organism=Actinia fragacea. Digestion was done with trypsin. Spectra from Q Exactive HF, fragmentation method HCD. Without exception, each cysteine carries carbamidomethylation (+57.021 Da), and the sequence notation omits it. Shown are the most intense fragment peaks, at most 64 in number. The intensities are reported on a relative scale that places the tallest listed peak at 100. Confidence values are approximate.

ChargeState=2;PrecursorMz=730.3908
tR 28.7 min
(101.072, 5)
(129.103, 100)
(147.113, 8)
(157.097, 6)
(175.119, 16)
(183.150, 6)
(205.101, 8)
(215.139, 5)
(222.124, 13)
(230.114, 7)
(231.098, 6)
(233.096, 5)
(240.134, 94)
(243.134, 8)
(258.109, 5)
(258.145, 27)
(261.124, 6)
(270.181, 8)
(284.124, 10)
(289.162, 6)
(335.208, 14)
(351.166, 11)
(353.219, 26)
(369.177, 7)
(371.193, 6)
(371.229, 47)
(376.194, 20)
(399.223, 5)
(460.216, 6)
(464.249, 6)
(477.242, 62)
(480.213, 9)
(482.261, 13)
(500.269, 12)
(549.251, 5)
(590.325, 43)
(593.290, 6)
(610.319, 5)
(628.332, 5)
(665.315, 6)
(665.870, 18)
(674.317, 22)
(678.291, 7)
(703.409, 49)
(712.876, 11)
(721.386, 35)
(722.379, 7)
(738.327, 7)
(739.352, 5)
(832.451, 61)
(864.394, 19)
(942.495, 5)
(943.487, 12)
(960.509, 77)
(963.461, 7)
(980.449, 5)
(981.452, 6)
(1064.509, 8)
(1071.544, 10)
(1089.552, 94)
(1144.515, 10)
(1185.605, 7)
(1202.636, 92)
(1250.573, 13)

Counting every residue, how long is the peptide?
Residue count: 12.

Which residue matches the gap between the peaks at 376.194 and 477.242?
For a gap of 101.048, the match is threonine (T), with residue mass 101.048.

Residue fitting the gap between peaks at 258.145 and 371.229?
Observed 113.084, residue mass 113.084, matched to leucine or isoleucine (L/I).

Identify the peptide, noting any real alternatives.
EKLEQELITSNR
P(correct): 99%

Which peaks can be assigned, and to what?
[(101.072, "imm(Q)"), (175.119, "y1"), (215.139, "int(IT)"), (230.114, "int(EQ-28)"), (240.134, "b2-18"), (243.134, "int(LE)"), (258.109, "int(EQ)"), (258.145, "b2"), (289.162, "y2"), (353.219, "b3-18"), (371.193, "int(LEQ)"), (371.229, "b3"), (376.194, "y3"), (460.216, "y4-17"), (477.242, "y4"), (482.261, "b4-18"), (500.269, "b4"), (590.325, "y5"), (610.319, "b5-18"), (628.332, "b5"), (665.870, "y11^2"), (703.409, "y6"), (721.386, "precursor-18^2"), (832.451, "y7"), (942.495, "y8-18"), (943.487, "y8-17"), (960.509, "y8"), (1071.544, "y9-18"), (1089.552, "y9"), (1185.605, "y10-17"), (1202.636, "y10")]

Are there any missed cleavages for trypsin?
The missed-cleavage count is 1, with no cut after K2.

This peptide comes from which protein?
Rootletin-like isoform X1 (LOC116290534, A0A6P8HCS5, Actinia tenebrosa), residues 862 to 873.